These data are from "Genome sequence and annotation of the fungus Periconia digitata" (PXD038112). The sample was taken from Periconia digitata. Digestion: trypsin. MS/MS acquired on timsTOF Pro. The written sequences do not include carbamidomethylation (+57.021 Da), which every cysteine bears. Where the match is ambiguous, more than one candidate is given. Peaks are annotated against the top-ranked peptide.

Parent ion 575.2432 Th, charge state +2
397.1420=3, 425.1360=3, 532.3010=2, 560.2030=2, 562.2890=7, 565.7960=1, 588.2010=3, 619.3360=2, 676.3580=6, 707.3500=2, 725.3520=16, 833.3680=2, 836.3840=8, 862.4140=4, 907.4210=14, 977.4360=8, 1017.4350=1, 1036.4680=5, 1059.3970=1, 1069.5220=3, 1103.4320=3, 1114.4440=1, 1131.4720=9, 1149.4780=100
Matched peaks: 397.1420 [a4]; 425.1360 [b4]; 560.2030 [a5]; 562.2890 [y5]; 588.2010 [b5]; 725.3520 [y6]; 862.4140 [y7]; 977.4360 [y8]; 1149.4780 [parent]
Leading candidate: GDDHYNTATR (confidence 90%)
Modified residues: none
Precursor error: -11.1 ppm
Matched intensity: 71%
Bonds covered: 4 of 9
Measured neutral mass: 1148.472 Da
Cleavage: one end was not made by the enzyme
Stretches of unproven order: G1-D2, N6-R10